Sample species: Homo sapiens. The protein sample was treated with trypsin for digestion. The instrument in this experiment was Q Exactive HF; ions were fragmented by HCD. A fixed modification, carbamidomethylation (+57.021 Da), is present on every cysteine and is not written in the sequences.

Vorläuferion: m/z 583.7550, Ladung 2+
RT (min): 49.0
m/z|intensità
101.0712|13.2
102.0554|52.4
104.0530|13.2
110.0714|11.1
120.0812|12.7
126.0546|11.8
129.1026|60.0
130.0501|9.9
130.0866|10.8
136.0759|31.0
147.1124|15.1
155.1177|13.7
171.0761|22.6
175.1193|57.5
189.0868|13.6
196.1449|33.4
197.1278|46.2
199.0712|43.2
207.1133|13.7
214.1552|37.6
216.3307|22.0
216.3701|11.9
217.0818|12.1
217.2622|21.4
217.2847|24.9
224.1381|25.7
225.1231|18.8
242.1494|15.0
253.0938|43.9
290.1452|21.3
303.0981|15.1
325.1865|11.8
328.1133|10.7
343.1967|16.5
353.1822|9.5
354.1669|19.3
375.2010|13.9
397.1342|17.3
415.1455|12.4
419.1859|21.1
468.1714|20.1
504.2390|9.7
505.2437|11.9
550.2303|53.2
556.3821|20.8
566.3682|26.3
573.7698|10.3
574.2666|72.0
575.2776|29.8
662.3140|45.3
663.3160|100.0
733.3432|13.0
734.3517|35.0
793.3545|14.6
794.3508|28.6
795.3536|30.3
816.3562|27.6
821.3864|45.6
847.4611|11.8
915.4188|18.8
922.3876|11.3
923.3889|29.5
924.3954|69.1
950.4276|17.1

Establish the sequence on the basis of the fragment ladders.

Precursor record: m/z 583.7550 | charge 2+ | neutral mass 1165.495 Da.

Series: y; read from: C-terminus; start: water plus a proton (19.018):
y1 175.1193: +156.1015 = R
y2 290.1452: +115.0259 = D
y3 419.1859: +129.0407 = E
y4 550.2303: +131.0444 = M
y5 663.3160: +113.0857 = L/I
y6 734.3517: +71.0357 = A
y7 821.3864: +87.0347 = S
y8 950.4276: +129.0412 = E
The last y ion falls 216.08 short of MH+, which corresponds to a gap consistent with D + T, or E + S

From these steps alone: <gap 216.08>ESALMEDR. Each L may be isoleucine.

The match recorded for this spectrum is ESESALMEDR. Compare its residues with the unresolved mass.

216.08: ES, 216.075 by calculation
Its calculated mass is 1165.492 Da, and the precursor gives 1165.495.

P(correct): 99%
Annotated peaks:
a(1): 102.0554
imm M: 104.0530
y(1): 175.1193
a(2): 189.0868
b(2)-18: 199.0712
b(2): 217.0818
y(2): 290.1452
b(3)-18: 328.1133
b(4)-18: 415.1455
y(3): 419.1859
y(4): 550.2303
y(5): 663.3160
y(6): 734.3517
y(7): 821.3864
y(8): 950.4276
Another precursor seems to contribute: QLEMSAEAER (2+), giving b(2) 242.1494, y(3) 375.2010, y(4) 504.2390, y(5) 575.2776, y(6) 662.3140, y(7) 793.3545